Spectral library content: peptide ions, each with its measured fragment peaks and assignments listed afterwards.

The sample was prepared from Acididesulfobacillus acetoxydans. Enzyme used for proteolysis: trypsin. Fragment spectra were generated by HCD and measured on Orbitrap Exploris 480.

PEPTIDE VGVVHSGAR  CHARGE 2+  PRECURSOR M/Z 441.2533
102.06|8
105.07|8
110.07|42 [imm H]
122.07|5
129.10|100 [a2]
130.09|19
141.07|6
147.11|26
157.10|12 [b2]
159.08|7
169.14|7
171.15|4
175.12|19 [y1]
185.17|13
211.15|8
216.10|5 [int(SGA)]
233.13|11
237.14|6 [int(VH)]
242.19|5
255.13|6 [y5-H2O++]
256.17|29 [b3]
257.20|11
258.15|6
264.14|34 [y5++]
275.17|7
303.18|8 [y3]
304.67|5 [y6-H2O++]
312.18|7
313.67|31 [y6++]
320.21|8
334.20|13
363.21|9 [y7++]
372.24|9
386.21|5
390.21|37 [y4]
391.72|41 [y8++]
393.23|6
404.22|8
408.71|11
417.25|10
431.76|19
432.26|9
432.72|5
479.23|7
492.30|6 [b5]
502.35|4
504.29|5
505.26|6
527.27|77 [y5]
530.33|11
605.32|6
620.29|20
626.34|40 [y6]
638.40|7
639.40|18
646.42|7
667.39|10
668.38|11
725.41|8 [y7]
733.38|7
742.47|7
743.49|16
749.43|5
782.43|20 [y8]
Certainty: very strong, 99%

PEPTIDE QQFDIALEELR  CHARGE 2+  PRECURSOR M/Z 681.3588
101.07|13 [a1]
102.06|10 [imm E]
110.07|12
120.08|43 [imm F]
129.07|14
129.10|35
130.09|9
136.08|17
143.12|21
146.09|14
147.11|27
171.11|20
175.12|22 [y1]
184.07|18
195.04|10
201.12|12 [int(DI-CO)]
211.12|9
212.07|23
212.10|12
229.09|55
229.12|13 [int(DI)]
233.17|10
235.11|9
239.12|19 [b2-H2O]
240.10|41 [b2-NH3]
257.13|12 [b2]
260.20|10
266.12|10
277.12|11
288.20|20 [y2]
300.16|13 [int(DIA)]
311.14|13
328.16|19
376.19|13
387.17|12 [b3-NH3]
390.20|12
417.25|16 [y3]
470.34|19
501.21|19
502.20|41 [b4-NH3]
546.29|26 [y4]
587.29|9
599.38|10
614.85|18
659.38|42 [y5]
663.84|10
664.38|34
664.87|12
672.35|78 [p-H2O++]
698.45|9
720.92|19
730.41|100 [y6]
794.46|17
826.55|9
843.50|34 [y7]
858.98|12
897.58|10
908.51|11
958.53|43 [y8]
963.54|20
1105.60|65 [y9]
1141.66|9
1228.68|35
1327.75|15
Certainty: very strong, 99%